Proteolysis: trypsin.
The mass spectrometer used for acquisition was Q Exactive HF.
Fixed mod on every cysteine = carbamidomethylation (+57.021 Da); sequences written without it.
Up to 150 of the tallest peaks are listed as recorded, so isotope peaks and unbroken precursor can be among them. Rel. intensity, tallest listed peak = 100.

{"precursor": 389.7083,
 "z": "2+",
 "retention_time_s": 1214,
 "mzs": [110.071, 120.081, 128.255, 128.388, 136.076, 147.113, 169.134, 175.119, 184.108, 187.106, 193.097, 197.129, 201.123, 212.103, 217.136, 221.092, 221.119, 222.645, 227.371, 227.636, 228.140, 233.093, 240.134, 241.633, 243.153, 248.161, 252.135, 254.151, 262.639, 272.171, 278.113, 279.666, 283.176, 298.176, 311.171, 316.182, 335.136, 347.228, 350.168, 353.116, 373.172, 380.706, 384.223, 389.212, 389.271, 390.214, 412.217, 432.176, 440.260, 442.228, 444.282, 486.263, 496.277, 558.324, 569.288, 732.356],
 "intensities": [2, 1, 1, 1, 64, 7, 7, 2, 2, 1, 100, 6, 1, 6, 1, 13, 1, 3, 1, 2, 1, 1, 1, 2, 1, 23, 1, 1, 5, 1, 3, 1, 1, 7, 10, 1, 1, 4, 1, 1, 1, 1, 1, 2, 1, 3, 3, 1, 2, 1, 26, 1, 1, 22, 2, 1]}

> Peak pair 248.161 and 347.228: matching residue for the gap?
Measured gap 99.067 versus residue mass 99.068: a match to valine (V).

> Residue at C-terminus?
It is lysine (K).

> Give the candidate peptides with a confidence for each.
{"GYNPVTK": 0.99}

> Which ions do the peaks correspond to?
* 136.076 = imm Y
* 147.113 = y1
* 169.134 = internal PV-CO
* 184.108 = internal NP-CO
* 193.097 = a2
* 197.129 = internal PV
* 201.123 = internal VT
* 212.103 = internal NP
* 221.092 = b2
* 222.645 = y4^2
* 248.161 = y2
* 278.113 = internal YN
* 279.666 = y5^2
* 298.176 = internal PVT
* 311.171 = internal NPV
* 335.136 = b3
* 347.228 = y3
* 380.706 = prec-H2O^2
* 412.217 = internal NPVT
* 444.282 = y4
* 558.324 = y5

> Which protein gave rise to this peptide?
Carboxypeptidase D (CPD, O75976), residues 848 to 854.

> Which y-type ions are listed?
y1, y2, y3, y4 and y5.

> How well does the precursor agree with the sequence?
Calc. m/z 389.7083, error -0.1 ppm.

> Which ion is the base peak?
The signal at m/z 193.097 corresponds to a2, namely the first 2 residues (GY), charge 1+, minus CO.